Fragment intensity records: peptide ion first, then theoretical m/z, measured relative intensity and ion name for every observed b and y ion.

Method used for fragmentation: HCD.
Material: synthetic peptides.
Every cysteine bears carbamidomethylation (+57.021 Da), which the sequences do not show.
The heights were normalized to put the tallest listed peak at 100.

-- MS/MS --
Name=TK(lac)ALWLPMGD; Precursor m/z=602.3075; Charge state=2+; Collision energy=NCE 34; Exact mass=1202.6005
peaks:
[134.045,19] <y1>
[191.066,30] <y2>
[302.171,23] <b2>
[322.107,30] <y3>
[336.689,5] <b5²⁺>
[373.208,47] <b3>
[419.159,100] <y4>
[486.292,35] <b4>
[532.244,11] <y5>
[672.372,34] <b5>
[785.456,50] <b6>

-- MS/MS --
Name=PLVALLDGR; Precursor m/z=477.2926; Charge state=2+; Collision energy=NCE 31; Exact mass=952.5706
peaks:
[175.119,91] <y1>
[211.144,100] <b2>
[232.140,67] <y2>
[287.171,4] <y5²⁺>
[310.213,19] <b3>
[347.167,6] <y3>
[381.250,15] <b4>
[460.251,27] <y4>
[494.334,13] <b5>
[573.336,21] <y5>
[644.373,78] <y6>
[722.445,2] <b7>
[743.441,91] <y7>
[856.525,28] <y8>

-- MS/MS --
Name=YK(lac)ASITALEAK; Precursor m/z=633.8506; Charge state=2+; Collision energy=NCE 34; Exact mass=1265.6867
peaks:
[147.113,30] <y1>
[218.150,25] <y2>
[347.193,16] <y3>
[364.187,53] <b2>
[435.224,22] <b3>
[460.277,18] <y4>
[531.314,11] <y5>
[632.361,23] <y6>
[736.388,9] <b6>
[745.445,12] <y7>
[832.477,33] <y8>
[903.515,100] <y9>
[1103.631,13] <y10>

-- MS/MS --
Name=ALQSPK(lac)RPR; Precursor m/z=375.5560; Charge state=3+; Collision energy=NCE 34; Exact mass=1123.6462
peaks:
[175.119,100] <y1>
[185.128,15] <b2>
[272.172,26] <y2>
[363.224,43] <y5²⁺>
[406.741,35] <y6²⁺>
[470.770,74] <y7²⁺>
[527.312,22] <y8²⁺>
[725.442,18] <y5>
[812.474,6] <y6>

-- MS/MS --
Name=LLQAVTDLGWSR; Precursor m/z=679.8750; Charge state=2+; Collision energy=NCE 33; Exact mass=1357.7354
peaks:
[175.119,95] <y1>
[227.175,33] <b2>
[262.151,15] <y2>
[355.234,33] <b3>
[426.271,19] <b4>
[505.252,30] <y4>
[618.336,66] <y5>
[733.363,23] <y6>
[741.414,10] <b7>
[834.410,100] <y7>
[933.479,55] <y8>
[1004.516,89] <y9>
[1132.575,39] <y10>

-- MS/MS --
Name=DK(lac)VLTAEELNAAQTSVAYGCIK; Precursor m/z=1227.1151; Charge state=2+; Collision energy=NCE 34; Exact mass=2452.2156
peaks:
[147.113,18] <y1>
[260.197,12] <y2>
[316.150,100] <b2>
[415.219,83] <b3>
[477.249,13] <y4>
[528.303,9] <b4>
[711.349,8] <y6>
[958.473,6] <b8>
[998.498,6] <y9>
[1268.630,7] <y12>
[1455.733,9] <b13>

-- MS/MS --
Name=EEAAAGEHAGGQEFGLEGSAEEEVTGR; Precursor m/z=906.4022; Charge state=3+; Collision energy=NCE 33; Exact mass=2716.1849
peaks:
[175.119,12] <y1>
[232.140,11] <y2>
[259.092,17] <b2>
[330.130,14] <b3>
[333.188,14] <y3>
[401.167,3] <b4>
[432.257,13] <y4>
[561.299,21] <y5>
[619.258,5] <b13²⁺>
[658.268,2] <b7>
[690.342,28] <y6>
[721.303,3] <b15²⁺>
[795.327,7] <b8>
[819.384,27] <y7>
[866.364,6] <b9>
[890.421,32] <y8>
[977.453,25] <y9>
[980.407,6] <b11>
[1030.469,2] <y20²⁺>
[1034.475,100] <y10>
[1108.465,9] <b12>
[1123.501,4] <y22²⁺>
[1159.020,3] <y23²⁺>
[1163.517,60] <y11>
[1230.057,2] <y25²⁺>
[1237.508,17] <b13>
[1276.602,8] <y12>
[1333.623,26] <y13>
[1384.576,5] <b14>
[1441.598,13] <b15>
[1480.691,7] <y14>
[1554.682,3] <b16>

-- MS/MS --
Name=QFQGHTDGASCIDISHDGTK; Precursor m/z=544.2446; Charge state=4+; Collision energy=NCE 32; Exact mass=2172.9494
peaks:
[147.113,51] <y1>
[276.134,10] <b2>
[279.138,17] <y5²⁺>
[299.640,1] <b5²⁺>
[305.182,21] <y3>
[379.196,28] <y7²⁺>
[404.193,2] <b3>
[411.524,1] <y11³⁺>
[420.209,19] <y4>
[436.188,2] <b8²⁺>
[436.709,15] <y8²⁺>
[461.214,4] <b4>
[493.251,37] <y9²⁺>
[515.223,1] <b10²⁺>
[557.268,19] <y5>
[571.921,3] <y16³⁺>
[573.266,18] <y10²⁺>
[585.590,9] <b16³⁺>
[590.929,7] <y17³⁺>
[598.273,9] <b5>
[616.782,10] <y11²⁺>
[644.300,100] <y6>
[652.301,1] <y12²⁺>
[676.622,1] <b19³⁺>
[680.812,6] <y13²⁺>
[699.321,10] <b6>
[738.325,8] <y14²⁺>
[757.384,42] <y7>
[788.849,4] <y15²⁺>
[809.352,2] <b15²⁺>
[814.348,2] <b7>
[872.411,73] <y8>
[985.495,18] <y9>
[1029.438,1] <b10>
[1145.526,7] <y10>
[1232.558,2] <y11>

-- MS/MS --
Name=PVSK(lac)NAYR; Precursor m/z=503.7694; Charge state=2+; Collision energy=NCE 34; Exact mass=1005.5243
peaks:
[175.119,17] <y1>
[197.128,17] <b2>
[284.160,3] <b3>
[338.182,3] <y2>
[409.219,3] <y3>
[523.262,10] <y4>
[669.357,1] <b6>
[723.378,9] <y5>
[810.410,100] <y6>
[909.479,36] <y7>

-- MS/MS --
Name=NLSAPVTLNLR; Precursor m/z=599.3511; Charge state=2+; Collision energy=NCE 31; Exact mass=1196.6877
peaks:
[175.119,53] <y1>
[228.134,61] <b2>
[288.203,1] <y2>
[315.166,11] <b3>
[358.227,2] <y6²⁺>
[386.203,1] <b4>
[402.246,2] <y3>
[406.753,11] <y7²⁺>
[483.256,4] <b5>
[515.330,5] <y4>
[582.325,2] <b6>
[616.378,18] <y5>
[683.372,1] <b7>
[715.446,3] <y6>
[812.499,100] <y7>
[883.536,22] <y8>
[970.568,60] <y9>